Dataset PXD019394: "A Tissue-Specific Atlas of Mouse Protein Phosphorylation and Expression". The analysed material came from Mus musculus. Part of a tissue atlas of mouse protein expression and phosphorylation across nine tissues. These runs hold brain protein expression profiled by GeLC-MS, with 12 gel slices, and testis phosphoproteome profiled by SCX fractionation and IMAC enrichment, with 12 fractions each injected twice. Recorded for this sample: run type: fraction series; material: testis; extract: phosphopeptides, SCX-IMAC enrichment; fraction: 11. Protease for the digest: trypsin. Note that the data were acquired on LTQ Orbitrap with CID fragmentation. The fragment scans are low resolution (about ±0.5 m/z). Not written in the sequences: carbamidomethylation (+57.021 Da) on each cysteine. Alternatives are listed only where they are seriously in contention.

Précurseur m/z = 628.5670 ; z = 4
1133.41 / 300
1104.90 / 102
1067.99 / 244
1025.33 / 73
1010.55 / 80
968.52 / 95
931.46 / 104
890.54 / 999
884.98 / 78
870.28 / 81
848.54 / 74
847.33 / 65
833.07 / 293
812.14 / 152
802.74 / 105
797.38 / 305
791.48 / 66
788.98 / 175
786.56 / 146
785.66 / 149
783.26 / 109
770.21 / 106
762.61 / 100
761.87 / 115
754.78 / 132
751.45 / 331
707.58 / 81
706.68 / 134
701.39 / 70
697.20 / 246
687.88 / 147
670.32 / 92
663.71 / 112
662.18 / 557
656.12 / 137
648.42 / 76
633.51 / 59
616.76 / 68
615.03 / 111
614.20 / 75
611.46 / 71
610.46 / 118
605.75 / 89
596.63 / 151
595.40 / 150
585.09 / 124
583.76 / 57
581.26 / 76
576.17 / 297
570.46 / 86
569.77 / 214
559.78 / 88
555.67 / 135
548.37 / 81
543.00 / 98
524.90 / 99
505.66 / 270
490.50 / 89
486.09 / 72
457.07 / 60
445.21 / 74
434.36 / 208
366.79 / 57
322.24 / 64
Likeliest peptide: GVDSSSHQLVQALAEAADVGAQMVK
Confidence in the match: 0.99
Other possibilities: nothing close
Formula: C105H175N31O38S | Calculated monoisotopic mass: 2510.2435 Da | Intensity explained: 45% | Cleavages seen: 13 of 24 | Source protein: Speckle targeted PIP5K1A-regulated poly(A) polymerase (Tut1, Q8R3F9) | Protein positions: 141-165 | Taxon: Mus musculus
Annotated peaks:
- 576.17: y5
- 633.51: y6 +G
- 366.79: y7++ +V
- 847.33: y8 +D
- 559.78: y11++ +EAA
- 595.40: y12++ +A
- 751.45: y15++ +QAL
- 670.32: b7
- 1010.55: b10 +QLV
- 569.77: b11++ +Q
- 605.75: b12++ +A
- 662.18: b13++ +L
- 761.87: b15++ +AE
- 797.38: b16++ +A
- 833.07: b17++ +A
- 890.54: b18++ +D
- 968.52: b20++ +VG
- 1133.41: b23++ +AQM
- 848.54: y17-H2O++